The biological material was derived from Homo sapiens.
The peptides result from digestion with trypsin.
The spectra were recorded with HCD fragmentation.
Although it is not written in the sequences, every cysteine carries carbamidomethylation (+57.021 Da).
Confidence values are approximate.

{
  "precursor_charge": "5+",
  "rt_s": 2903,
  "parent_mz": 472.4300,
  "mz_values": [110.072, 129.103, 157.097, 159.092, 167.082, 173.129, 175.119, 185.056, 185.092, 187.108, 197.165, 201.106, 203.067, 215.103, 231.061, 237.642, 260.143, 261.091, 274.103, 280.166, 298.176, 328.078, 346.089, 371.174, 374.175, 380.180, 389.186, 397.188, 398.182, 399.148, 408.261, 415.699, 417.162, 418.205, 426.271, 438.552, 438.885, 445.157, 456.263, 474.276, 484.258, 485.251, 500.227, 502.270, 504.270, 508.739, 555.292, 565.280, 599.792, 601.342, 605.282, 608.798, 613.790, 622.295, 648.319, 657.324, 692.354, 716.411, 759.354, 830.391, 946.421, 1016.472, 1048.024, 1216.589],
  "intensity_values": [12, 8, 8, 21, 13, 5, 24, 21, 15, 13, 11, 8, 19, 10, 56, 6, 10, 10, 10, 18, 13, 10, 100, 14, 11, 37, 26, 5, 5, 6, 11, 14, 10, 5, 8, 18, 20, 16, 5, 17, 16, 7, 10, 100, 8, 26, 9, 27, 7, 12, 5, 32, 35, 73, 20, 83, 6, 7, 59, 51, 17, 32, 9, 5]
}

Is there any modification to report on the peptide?
No.

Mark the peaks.
346.089 [internal-DDD], 502.270 [b4], 657.324 [y11^2+], 622.295 [y5], 759.354 [y6], 231.061 [internal-DD], 830.391 [y7], 380.180 [y6^2+], 608.798 [y10^2+], 1016.472 [y8], 389.186 [b3], 508.739 [y8^2+], 175.119 [y1], 159.092 [W immonium], 648.319 [y11-H2O^2+], 438.885 [y11^3+ isotope], 203.067 [internal-DD-CO], 280.166 [internal-PSL-H2O], 438.552 [y11^3+], 474.276 [a4], 946.421 [b8], 484.258 [b4-H2O], 445.157 [internal-VDDD], 185.092 [internal-PS], 371.174 [b3-H2O], 415.699 [y7^2+], 298.176 [internal-PSL], 187.108 [internal-VD-CO], 167.082 [internal-PS-H2O], 601.342 [b5], 110.072 [H immonium], 374.175 [internal-MEI], 261.091 [internal-ME], 215.103 [internal-VD], 260.143 [b2], 500.227 [y8-NH3^2+], 555.292 [internal-PSLWA], 157.097 [internal-PS-CO], 599.792 [y10-H2O^2+], 692.354 [internal-PSLWAH], 1216.589 [y10], 418.205 [y3]

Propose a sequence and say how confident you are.
- KMEIVDDDVPSLWAHGFQDR | very strong